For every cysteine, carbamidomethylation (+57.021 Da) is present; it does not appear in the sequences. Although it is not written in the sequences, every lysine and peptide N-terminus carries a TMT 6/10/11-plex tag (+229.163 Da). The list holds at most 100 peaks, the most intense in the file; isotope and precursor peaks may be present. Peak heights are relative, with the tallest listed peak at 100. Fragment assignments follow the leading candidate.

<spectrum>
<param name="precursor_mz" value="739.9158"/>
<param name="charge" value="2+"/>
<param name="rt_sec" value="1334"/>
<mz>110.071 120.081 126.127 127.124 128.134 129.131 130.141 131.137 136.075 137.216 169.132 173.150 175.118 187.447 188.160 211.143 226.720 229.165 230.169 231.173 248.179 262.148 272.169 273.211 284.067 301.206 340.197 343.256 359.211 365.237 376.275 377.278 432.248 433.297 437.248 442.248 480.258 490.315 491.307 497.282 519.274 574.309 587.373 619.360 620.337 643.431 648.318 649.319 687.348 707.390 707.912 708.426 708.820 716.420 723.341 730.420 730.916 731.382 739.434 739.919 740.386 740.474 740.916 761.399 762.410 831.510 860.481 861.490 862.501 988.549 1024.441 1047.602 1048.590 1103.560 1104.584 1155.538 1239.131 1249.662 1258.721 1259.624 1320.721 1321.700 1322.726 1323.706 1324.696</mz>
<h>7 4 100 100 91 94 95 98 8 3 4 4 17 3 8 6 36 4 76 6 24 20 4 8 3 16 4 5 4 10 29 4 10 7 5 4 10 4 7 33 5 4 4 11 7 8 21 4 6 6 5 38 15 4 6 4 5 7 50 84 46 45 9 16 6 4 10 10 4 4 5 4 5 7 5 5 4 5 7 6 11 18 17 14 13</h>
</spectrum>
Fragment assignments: 376.275 is y1; 491.307 is y2; 619.360 is y3; 831.510 is y5; 1047.602 is y7; 301.206 is b1; 432.248 is b2; 519.274 is b3; 648.318 is b4; 761.399 is b5; 860.481 is b6; 988.549 is b7; 1103.560 is b8; 273.211 is a1; 730.916 is parent-H2O++; 731.382 is parent-NH3++; 739.919 is parent++; 230.169 is tag ion; 126.127 is tag reporter; 127.124 is tag reporter; 128.134 is tag reporter; 129.131 is tag reporter; 130.141 is tag reporter; 131.137 is tag reporter; 231.173 is tag ion M+1; 377.278 is y1 M+1; 649.319 is b4 M+1; 762.410 is b5 M+1; 861.490 is b6 M+1; 862.501 is b6 M+2; 1048.590 is y7 M+1
Putative peptide: AMSELVQDK (99%)
Modified residues: only the fixed ones; Calculated monoisotopic mass: 1477.8216 Da; Precursor mass error: -3.1 ppm; Cleavages seen: 8 of 8; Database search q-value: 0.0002; Precursor neutral mass: 1477.817 Da

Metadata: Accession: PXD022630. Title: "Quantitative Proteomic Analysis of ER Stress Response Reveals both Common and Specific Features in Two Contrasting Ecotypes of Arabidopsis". Species of origin: Arabidopsis thaliana. Experimental condition: material: whole seedlings. enzyme=trypsin. The fragmentation method was HCD, and the measurements were made on Q Exactive.